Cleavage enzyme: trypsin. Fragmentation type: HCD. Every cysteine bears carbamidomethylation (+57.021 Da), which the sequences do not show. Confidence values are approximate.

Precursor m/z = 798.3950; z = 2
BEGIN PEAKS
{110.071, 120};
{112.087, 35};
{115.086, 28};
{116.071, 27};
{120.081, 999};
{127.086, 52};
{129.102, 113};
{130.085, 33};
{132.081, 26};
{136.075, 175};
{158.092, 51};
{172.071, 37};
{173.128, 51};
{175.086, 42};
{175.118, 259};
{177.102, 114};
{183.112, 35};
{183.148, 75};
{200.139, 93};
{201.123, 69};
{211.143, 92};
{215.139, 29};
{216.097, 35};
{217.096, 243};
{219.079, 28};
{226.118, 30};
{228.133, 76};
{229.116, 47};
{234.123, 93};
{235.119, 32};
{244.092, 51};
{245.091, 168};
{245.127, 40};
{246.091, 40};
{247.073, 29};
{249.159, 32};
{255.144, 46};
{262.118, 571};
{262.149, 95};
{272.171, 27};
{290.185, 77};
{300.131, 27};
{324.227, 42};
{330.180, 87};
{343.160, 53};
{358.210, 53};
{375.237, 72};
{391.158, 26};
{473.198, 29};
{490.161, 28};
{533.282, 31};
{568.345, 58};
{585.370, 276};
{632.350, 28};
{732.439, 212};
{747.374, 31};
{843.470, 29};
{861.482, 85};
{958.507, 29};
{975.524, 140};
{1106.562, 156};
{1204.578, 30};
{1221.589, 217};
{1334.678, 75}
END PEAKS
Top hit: FNIDMNEFPILSR (high, 99%)
PTMs: none
Molecular formula: C72H110N18O21S
Calculated mass: 1594.7814 Da
Precursor mass error: -3.7 ppm
Explained intensity: 75%
Cleavages seen: 10 of 12
Precursor neutral mass: 1594.775 Da
Stretches of unproven order: F1-N2, P9-I10
Annotation:
112.09 R-NH3 immonium
120.08 F immonium
158.09 y1-NH3+
173.13 LS-CO internal
175.12 y1+
183.11 LS-H2O internal
183.15 PI-CO internal
200.14 NI-CO internal
201.12 LS internal
211.14 PI internal
216.10 NE-CO internal
219.08 DM-CO internal
228.13 NI internal
229.12 ID internal
234.12 a2+
244.09 NE internal
245.09 b2-NH3+
245.13 y2-NH3+
246.09 MN internal
247.07 DM internal
262.12 b2+
262.15 y2+
324.23 PIL internal
343.16 NID internal
358.21 y3-NH3+
375.24 y3+
391.16 NEF internal
473.20 b4-NH3+
490.16 DMNE internal
568.35 y5-NH3+
585.37 y5+
732.44 y6+
843.47 y7-H2O+
861.48 y7+
975.52 y8+
1106.56 y9+
1221.59 y10+
1334.68 y11+